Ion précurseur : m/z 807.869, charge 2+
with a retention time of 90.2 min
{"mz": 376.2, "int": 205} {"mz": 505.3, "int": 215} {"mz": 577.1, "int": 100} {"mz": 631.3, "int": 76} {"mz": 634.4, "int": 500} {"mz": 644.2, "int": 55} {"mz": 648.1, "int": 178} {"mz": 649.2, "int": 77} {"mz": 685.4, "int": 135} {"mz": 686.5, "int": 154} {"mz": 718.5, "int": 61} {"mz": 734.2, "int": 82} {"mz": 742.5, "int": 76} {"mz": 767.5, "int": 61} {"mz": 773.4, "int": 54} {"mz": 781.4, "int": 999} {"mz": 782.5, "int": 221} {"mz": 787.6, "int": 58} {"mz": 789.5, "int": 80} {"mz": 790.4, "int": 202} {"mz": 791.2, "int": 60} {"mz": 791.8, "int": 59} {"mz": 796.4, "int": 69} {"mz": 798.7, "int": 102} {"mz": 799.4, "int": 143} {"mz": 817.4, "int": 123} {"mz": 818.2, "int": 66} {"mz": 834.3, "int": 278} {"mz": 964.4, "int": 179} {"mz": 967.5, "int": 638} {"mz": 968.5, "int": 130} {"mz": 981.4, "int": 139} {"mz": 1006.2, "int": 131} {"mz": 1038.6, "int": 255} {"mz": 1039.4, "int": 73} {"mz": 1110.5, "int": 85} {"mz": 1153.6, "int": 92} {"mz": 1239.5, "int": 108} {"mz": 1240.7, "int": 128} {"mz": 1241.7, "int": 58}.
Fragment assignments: 376.2 -> y1, 505.3 -> y2, 634.4 -> y3, 781.4 -> y4, 967.5 -> y5, 1038.6 -> y6, 1153.6 -> y7, 1240.7 -> y8, 685.4 -> y9^2, 742.5 -> y10^2, 577.1 -> b5, 834.3 -> b7, 981.4 -> b8, 1110.5 -> b9, 1239.5 -> b10, 631.3 -> b6-NH3, 817.4 -> b7-NH3, 964.4 -> b8-NH3, 782.5 -> y4 iso1, 818.2 -> b7-NH3 iso1, 968.5 -> y5 iso1, 1039.4 -> y6 iso1, 1241.7 -> y8 iso1
Shortlist:
1) MNESDAWFEEK[+229.1629] (prob. 99%)
Mods: a TMT 6/10/11-plex tag on K11; Theoretical neutral mass: 1613.7235 Da; Matched intensity: 75%; Source protein: Sorting nexin-2 (SNX2, O60749); Protein's organism: Homo sapiens; Residues the ladder does not order: none

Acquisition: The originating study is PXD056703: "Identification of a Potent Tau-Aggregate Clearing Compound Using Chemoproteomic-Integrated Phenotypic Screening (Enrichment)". The sample was taken from Homo sapiens. The sample: strain: SH-SY5Y; material: cell lysate; extract: streptavidin enrichment of probe-labelled proteins. The protein sample was treated with trypsin for digestion. The peptide ions were fragmented by CID; the mass spectrometer was Orbitrap Fusion Lumos. Fragment m/z values are accurate only to about 0.5.